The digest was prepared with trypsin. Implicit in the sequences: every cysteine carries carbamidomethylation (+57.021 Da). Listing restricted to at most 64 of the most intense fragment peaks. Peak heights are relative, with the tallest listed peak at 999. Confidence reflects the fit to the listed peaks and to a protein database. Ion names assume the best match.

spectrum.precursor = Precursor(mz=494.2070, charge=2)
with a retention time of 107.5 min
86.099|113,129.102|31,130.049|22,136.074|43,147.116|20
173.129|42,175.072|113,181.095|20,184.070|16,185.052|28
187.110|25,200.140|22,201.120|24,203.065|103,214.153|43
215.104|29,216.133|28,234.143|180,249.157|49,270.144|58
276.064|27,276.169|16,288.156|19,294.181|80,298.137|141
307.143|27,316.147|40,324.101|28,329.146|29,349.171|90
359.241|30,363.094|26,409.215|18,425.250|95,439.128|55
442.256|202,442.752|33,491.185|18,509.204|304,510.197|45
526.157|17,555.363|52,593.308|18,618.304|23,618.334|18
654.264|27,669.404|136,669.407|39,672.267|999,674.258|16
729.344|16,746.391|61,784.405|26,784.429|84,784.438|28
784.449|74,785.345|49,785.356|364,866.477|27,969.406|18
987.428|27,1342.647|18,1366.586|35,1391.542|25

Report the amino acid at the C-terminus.
K, that is, lysine.

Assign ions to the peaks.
{"234.143": "y2", "349.171": "y3", "509.204": "y4", "672.267": "y5", "785.345": "y6", "203.065": "b2", "316.147": "b3", "129.102": "y1-H2O", "216.133": "y2-H2O", "491.185": "y4-H2O", "654.264": "y5-H2O", "185.052": "b2-H2O", "298.137": "b3-H2O", "175.072": "a2", "288.156": "a3", "173.129": "internal SL-CO", "201.120": "internal SL", "276.064": "internal CD", "324.101": "internal YC", "363.094": "internal CDS", "439.128": "internal YCD", "526.157": "internal YCDS", "86.099": "imm(L/I)", "136.074": "imm(Y)"}

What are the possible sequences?
* DSLYCDSK	99%

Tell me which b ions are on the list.
b2 and b3.